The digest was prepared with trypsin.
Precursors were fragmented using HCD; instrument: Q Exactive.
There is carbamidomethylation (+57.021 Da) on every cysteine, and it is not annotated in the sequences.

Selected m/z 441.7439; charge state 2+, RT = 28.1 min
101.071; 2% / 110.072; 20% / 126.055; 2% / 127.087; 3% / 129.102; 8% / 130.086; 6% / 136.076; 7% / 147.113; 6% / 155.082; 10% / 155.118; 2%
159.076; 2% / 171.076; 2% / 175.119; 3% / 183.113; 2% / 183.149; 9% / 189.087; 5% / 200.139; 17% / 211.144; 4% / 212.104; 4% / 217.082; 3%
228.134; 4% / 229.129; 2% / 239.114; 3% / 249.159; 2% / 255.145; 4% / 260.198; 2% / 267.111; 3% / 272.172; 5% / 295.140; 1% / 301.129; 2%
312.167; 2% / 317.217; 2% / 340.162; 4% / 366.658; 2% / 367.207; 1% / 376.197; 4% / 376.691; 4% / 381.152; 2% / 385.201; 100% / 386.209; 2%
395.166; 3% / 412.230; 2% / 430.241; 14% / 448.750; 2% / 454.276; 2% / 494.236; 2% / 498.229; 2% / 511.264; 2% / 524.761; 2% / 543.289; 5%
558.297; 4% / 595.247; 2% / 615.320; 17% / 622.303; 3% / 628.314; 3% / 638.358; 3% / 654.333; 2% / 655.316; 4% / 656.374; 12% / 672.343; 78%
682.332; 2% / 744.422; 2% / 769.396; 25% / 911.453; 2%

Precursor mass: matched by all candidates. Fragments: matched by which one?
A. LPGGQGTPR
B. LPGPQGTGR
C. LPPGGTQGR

Best fit: A
How many b and y ions does each candidate match? 9 for A, 6 for B and 5 for C.

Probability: 99%
Fragment annotation: 101.07 -> Q immonium; 127.09 -> int PG-CO; 155.08 -> int PG; 159.08 -> int GT; 175.12 -> y1; 183.15 -> a2; 211.14 -> b2; 212.10 -> int PGG; 255.15 -> y2-NH3; 272.17 -> y2; 340.16 -> int PGGQ; 376.20 -> y8-H2O++; 376.69 -> y8-NH3++; 385.20 -> y8++; 412.23 -> y4-H2O; 430.24 -> y4; 498.23 -> int PGGQGT; 558.30 -> y5; 615.32 -> y6; 654.33 -> y7-H2O; 655.32 -> y7-NH3; 672.34 -> y7; 769.40 -> y8